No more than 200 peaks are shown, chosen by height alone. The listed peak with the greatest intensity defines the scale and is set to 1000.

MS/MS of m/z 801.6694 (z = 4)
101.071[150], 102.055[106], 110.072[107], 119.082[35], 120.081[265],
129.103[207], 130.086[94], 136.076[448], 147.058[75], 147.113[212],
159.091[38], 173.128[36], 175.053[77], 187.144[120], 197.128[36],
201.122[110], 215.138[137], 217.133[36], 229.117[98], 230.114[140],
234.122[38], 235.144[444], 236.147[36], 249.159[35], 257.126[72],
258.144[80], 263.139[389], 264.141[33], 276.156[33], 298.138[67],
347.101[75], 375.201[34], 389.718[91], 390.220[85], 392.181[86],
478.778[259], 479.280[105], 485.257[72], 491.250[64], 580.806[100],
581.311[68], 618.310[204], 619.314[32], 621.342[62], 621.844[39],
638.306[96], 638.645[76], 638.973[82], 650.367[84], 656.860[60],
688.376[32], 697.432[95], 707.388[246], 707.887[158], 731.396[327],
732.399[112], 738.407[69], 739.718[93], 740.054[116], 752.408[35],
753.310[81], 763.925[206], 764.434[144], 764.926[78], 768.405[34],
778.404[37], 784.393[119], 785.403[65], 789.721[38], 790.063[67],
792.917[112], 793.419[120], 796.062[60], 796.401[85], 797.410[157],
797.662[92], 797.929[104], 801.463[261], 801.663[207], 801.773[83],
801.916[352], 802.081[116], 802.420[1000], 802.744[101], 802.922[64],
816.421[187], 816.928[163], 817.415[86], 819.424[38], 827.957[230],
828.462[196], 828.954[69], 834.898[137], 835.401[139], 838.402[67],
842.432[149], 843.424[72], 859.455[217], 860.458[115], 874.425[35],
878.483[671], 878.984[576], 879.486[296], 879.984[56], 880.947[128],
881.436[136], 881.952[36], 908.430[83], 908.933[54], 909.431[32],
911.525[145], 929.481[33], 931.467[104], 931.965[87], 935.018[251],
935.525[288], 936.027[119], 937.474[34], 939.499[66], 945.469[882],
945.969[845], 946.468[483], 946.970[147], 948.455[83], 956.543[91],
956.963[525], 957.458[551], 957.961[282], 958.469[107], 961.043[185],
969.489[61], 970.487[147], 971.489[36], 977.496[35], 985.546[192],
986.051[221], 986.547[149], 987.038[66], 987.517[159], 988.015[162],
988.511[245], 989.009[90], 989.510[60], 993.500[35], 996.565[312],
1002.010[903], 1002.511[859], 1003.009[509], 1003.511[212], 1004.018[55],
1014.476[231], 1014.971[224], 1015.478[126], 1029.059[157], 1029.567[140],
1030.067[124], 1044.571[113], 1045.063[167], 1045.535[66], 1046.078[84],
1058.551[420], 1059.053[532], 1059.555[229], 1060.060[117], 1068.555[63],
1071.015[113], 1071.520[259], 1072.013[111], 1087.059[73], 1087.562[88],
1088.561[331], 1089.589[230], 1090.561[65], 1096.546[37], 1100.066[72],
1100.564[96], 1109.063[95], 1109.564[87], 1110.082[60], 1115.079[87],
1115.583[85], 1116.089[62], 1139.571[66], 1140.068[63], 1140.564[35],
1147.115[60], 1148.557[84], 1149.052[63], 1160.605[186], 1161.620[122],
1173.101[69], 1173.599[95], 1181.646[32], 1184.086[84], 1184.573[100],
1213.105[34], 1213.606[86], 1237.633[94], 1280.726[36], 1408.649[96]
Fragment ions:
1002.010 b16^2
945.469 b15^2
1002.511 b16^2 isotope
945.969 b15^2 isotope
1059.053 b17^2 isotope
1003.009 b16^2 2nd isotope
946.468 b15^2 2nd isotope
136.076 imm Y
1058.551 b17^2
801.916 precursor^4 isotope
1088.561 y9
731.396 y6
1059.555 b17^2 2nd isotope
859.455 y7
147.113 y1
1003.511 b16^2 3rd isotope
801.663 precursor^4
129.103 y1-18
618.310 y5
816.421 b13^2
816.928 b13^2 isotope
987.517 y8
797.410 precursor-17^4
101.071 imm Q
842.432 y7-17
946.970 b15^2 3rd isotope
970.487 y8-17
215.138 b2
880.947 b14^2
187.144 a2
1060.060 b17^2 3rd isotope
740.054 b18^3 isotope
860.458 y7 isotope
732.399 y6 isotope
102.055 imm E
1100.564 b18-18^2 isotope
1173.599 b19^2 isotope
130.086 y1-17
739.718 b18^3
797.662 precursor-17^4 isotope
258.144 y2-18
485.257 y8-18^2
1100.066 b18-18^2
1173.101 b19^2
1068.555 precursor^3
778.404 y13-17^2
197.128 b2-18
971.489 y8-17 isotope
993.500 b16-17^2
276.156 y2
619.314 y5 isotope
Sequence: TLVEEERLRYLNDEELITQQLNDLEK (confidence 0.90)
Modifications: none
Elemental formula: C138H227N37O50
Calculated mass: 3202.6358 Da
Error: +4.0 ppm
From protein: SRC kinase signaling inhibitor 1 (Srcin1, Q9QWI6)
Protein positions: 780-805
Observed mass: 3202.648 Da
Order not fixed by the main ion series: T1-L2, V3-D13, N22-L24

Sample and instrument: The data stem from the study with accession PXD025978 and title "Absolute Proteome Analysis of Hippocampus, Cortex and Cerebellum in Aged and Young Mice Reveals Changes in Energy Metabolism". Taxon: Mus musculus. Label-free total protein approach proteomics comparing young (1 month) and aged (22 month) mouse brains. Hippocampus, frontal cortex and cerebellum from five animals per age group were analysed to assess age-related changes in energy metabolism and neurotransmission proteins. The digestion used trypsin. MS2 spectra: HCD, acquired on Q Exactive HF.